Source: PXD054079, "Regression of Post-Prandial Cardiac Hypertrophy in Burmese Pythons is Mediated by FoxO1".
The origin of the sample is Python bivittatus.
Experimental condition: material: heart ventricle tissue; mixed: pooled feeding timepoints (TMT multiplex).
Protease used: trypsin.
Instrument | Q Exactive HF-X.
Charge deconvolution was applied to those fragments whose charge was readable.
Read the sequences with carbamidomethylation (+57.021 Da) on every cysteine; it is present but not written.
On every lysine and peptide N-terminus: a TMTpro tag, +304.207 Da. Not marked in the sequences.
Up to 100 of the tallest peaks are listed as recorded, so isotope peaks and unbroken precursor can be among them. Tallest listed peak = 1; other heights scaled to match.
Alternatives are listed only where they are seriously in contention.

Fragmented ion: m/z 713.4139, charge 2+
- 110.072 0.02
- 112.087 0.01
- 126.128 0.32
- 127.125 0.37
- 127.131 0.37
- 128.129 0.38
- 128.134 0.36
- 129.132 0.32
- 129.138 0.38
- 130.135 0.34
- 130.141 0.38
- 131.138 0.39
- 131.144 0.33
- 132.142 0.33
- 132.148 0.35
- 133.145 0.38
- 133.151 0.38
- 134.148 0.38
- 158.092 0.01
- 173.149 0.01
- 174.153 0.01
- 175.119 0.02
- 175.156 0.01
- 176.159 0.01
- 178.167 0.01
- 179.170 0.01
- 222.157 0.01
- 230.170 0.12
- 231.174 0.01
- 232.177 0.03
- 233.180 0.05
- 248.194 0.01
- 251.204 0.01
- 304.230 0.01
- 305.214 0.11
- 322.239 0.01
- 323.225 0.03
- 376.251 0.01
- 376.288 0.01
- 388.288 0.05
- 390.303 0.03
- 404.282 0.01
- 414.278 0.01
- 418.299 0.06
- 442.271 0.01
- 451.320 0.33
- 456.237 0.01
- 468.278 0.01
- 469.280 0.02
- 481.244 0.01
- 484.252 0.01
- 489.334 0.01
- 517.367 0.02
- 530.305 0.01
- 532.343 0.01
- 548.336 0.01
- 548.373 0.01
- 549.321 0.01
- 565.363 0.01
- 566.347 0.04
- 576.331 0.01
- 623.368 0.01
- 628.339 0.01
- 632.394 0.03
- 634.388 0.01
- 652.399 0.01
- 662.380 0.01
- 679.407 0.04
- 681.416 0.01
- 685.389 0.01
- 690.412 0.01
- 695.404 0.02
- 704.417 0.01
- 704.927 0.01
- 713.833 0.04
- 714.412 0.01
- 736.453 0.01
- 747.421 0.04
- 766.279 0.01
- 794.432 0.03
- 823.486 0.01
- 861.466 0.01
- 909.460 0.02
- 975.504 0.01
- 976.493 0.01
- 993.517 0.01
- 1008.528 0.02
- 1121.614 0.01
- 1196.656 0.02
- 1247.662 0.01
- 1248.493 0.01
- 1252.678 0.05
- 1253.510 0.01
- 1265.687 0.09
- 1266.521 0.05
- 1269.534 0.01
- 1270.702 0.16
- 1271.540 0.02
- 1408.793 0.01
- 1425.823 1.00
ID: LVDDNNK
Chance of being right: 99%
Also possible: nothing close
Modified residues: only the fixed ones | Elemental formula: C49[13C]14H106N12[15N]4O20 | Theoretical neutral mass: 1424.8120 Da | Matched intensity: 86% | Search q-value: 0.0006 | Measured neutral mass: 1424.813 Da | Residues whose order the peaks leave open: none
Annotation: 126.128 (tag reporter); 127.125 (tag reporter); 127.131 (tag reporter); 128.129 (tag reporter); 128.134 (tag reporter); 129.132 (tag reporter); 129.138 (tag reporter); 130.135 (tag reporter); 130.141 (tag reporter); 131.138 (tag reporter); 131.144 (tag reporter); 132.142 (tag reporter); 132.148 (tag reporter); 133.145 (tag reporter); 133.151 (tag reporter); 134.148 (tag reporter); 305.214 (cleaved tag); 390.303 (a(1)); 418.299 (b(1)); 451.320 (y(1)); 517.367 (b(2)); 548.336 (y(2)-NH3); 565.363 (y(2)); 632.394 (b(3)); 662.380 (y(3)-NH3); 679.407 (y(3)); 747.421 (b(4)); 794.432 (y(4)); 861.466 (b(5)); 909.460 (y(5)); 975.504 (b(6)); 976.493 (b(6) 13C); 1008.528 (y(6)); 1425.823 (precursor)